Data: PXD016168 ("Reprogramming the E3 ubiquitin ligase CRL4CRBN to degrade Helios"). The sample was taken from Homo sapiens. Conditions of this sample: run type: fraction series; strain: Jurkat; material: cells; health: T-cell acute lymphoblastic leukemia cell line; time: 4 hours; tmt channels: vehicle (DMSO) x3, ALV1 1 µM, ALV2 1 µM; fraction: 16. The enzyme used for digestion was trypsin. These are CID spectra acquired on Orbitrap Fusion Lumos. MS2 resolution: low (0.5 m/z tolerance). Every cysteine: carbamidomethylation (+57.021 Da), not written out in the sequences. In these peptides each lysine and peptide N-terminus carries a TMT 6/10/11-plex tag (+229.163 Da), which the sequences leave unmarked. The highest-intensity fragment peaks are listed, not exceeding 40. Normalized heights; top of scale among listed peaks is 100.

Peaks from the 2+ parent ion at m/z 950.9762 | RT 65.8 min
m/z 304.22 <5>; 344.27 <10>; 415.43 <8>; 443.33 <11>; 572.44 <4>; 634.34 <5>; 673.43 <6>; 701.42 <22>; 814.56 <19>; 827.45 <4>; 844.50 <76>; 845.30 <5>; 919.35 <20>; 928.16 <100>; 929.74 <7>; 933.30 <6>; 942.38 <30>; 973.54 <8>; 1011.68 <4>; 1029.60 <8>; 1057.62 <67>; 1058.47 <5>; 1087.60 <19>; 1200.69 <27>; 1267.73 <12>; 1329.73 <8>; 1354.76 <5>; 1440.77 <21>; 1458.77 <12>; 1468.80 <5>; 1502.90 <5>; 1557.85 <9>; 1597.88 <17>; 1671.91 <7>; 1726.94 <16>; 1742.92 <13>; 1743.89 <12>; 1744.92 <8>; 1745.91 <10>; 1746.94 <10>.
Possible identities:
1. NVT(+27.99)ELNEPLSNEER (probable, 90%)
Modifications: formylation on T3
Chemical formula: C76[13C]4H130N21[15N]O31
Explained intensity: 69%
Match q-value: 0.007
Species: Homo sapiens
Measured neutral mass: 1899.938 Da
Residues whose order the peaks leave open: P8-L9
Fragment annotation: {"y7": 844.50, "b7": 1057.62, "parent-H2O++": 942.38, "y10": 1200.69, "b4": 701.42, "y12-H2O": 1440.77, "b5": 814.56, "y9": 1087.60, "b12": 1597.88, "b13": 1726.94, "y12": 1458.77, "b9": 1267.73, "b2": 443.33, "b1": 344.27, "y13": 1557.85, "a7": 1029.60, "y11": 1329.73, "a2": 415.43, "y8": 973.54, "a4": 673.43, "y5": 634.34, "b7 iso1": 1058.47, "b10": 1354.76, "y2": 304.22, "y7 iso1": 845.30, "b11": 1468.80, "b3": 572.44, "y7-NH3": 827.45}